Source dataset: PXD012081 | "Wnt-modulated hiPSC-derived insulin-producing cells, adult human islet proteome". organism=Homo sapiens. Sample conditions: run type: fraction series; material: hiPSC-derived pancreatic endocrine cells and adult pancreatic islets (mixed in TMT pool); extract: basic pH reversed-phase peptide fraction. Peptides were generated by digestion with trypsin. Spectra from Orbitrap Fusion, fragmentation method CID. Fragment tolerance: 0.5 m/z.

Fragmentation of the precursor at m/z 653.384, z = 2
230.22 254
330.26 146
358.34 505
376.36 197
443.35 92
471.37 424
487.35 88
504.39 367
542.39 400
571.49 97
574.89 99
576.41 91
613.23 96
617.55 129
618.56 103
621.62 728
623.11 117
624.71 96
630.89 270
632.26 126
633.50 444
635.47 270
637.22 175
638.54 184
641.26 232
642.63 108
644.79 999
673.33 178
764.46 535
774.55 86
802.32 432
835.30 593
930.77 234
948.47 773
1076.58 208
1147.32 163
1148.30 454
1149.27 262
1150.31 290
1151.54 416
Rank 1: (+229.16)-QLAMEQK(+229.16), 0.99
Elemental formula: C51[13C]8H102N12[15N]2O16S | Monoisotopic mass: 1304.7528 Da | Share of listed intensity explained: 56% | From protein: Dachshund homolog 1 (DACH1, Q9UI36) | Organism: Homo sapiens
Marked peaks:
mz,ion
330.26,a1
358.34,b1
376.36,y1
443.35,a2
471.37,b2
487.35,y2-NH3
504.39,y2
542.39,b3
633.50,y3
644.79,parent-H2O++
673.33,b4
764.46,y4
802.32,b5
835.30,y5
930.77,b6 or y6-H2O
948.47,y6